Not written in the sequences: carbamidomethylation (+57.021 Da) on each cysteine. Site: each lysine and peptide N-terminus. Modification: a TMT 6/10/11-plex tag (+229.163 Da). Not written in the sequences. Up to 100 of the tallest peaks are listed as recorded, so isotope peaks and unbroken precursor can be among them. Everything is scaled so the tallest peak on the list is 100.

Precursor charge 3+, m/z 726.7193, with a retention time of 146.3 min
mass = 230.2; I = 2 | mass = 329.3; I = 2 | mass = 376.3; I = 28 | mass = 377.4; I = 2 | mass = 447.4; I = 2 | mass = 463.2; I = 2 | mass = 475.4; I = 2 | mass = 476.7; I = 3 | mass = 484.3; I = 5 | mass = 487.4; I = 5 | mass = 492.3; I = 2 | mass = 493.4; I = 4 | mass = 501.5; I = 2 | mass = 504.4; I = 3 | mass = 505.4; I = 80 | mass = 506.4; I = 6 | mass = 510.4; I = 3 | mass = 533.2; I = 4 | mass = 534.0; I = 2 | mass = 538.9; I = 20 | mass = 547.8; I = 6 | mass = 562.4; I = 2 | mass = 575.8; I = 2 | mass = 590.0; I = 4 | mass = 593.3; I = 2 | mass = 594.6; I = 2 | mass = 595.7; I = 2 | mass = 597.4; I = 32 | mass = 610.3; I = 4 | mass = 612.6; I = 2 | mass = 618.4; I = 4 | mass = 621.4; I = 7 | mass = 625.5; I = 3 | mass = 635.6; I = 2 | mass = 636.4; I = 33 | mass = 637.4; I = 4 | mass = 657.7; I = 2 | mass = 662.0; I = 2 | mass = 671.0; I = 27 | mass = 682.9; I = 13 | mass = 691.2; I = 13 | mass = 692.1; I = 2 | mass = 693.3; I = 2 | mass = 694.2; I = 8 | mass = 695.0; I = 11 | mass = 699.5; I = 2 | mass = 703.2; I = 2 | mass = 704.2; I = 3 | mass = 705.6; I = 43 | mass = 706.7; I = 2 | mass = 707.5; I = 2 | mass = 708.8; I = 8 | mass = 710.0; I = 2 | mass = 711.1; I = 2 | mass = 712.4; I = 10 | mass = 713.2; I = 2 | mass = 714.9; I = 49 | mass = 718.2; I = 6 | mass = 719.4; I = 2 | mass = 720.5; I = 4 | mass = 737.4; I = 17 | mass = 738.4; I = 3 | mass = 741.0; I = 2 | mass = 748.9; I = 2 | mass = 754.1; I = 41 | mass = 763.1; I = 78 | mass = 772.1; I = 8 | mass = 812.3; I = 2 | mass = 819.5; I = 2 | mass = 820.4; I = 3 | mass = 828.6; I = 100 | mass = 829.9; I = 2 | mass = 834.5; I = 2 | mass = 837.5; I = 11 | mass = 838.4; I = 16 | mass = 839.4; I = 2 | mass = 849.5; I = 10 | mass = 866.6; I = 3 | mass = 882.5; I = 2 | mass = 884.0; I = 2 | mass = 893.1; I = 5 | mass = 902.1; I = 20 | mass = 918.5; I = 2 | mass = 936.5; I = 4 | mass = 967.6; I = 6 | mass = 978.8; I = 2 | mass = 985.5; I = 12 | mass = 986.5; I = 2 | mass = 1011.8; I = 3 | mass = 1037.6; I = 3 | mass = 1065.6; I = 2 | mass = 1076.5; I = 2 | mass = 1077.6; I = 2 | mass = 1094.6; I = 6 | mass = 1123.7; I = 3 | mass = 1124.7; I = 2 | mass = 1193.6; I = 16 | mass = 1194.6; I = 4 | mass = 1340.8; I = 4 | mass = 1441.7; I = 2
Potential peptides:
* EYVVESTGVFTTMEK | 99%
Mods: only the fixed ones
Calculated monoisotopic mass: 2177.1332 Da
Explained intensity: 66%
Cleavages seen: 12 of 14
Protein match: Glyceraldehyde-3-phosphate dehydrogenase (GAPDH, P04406)
Protein positions: 93-107
Species: Homo sapiens
Specificity: one end was not made by the enzyme
Order taken from the database: E1-V3
Matched peaks:
| m/z | ion |
|---|---|
| 376.3 | y1 |
| 377.4 | y1+i |
| 487.4 | y2-H2O |
| 493.4 | y6(2+) |
| 504.4 | b2-H2O |
| 505.4 | y2 |
| 506.4 | y2+i |
| 510.4 | b7-H2O(2+) |
| 538.9 | b8-H2O(2+) |
| 597.4 | b9(2+) |
| 618.4 | y3-H2O |
| 621.4 | b3 |
| 636.4 | y3 |
| 637.4 | y3+i |
| 671.0 | b10(2+) |
| 712.4 | b11-H2O(2+) |
| 720.5 | b4 |
| 737.4 | y4 |
| 738.4 | y4+i |
| 763.1 | b12-H2O(2+) |
| 772.1 | b12(2+) |
| 828.6 | b13-H2O(2+) |
| 837.5 | b13(2+) |
| 838.4 | y5 |
| 839.4 | y5+i |
| 849.5 | b5 |
| 893.1 | b14-H2O(2+) |
| 902.1 | b14(2+) |
| 918.5 | b6-H2O |
| 936.5 | b6 |
| 967.6 | y6-H2O |
| 985.5 | y6 |
| 986.5 | y6+i |
| 1037.6 | b7 |
| 1094.6 | b8 |
| 1193.6 | b9 |
| 1194.6 | b9+i |
| 1340.8 | b10 |

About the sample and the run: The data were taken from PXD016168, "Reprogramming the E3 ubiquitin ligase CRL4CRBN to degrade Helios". Origin (species): Homo sapiens. Conditions of this sample: run type: fraction series; strain: Jurkat; material: cells; health: T-cell acute lymphoblastic leukemia cell line; time: 4 hours; tmt channels: vehicle (DMSO) x3, ALV1 1 µM, ALV2 1 µM; fraction: 8. enzyme=trypsin. Fragmentation was carried out by CID, with Orbitrap Fusion Lumos as the instrument. Low-resolution MS/MS; allow 0.5 m/z on fragment masses.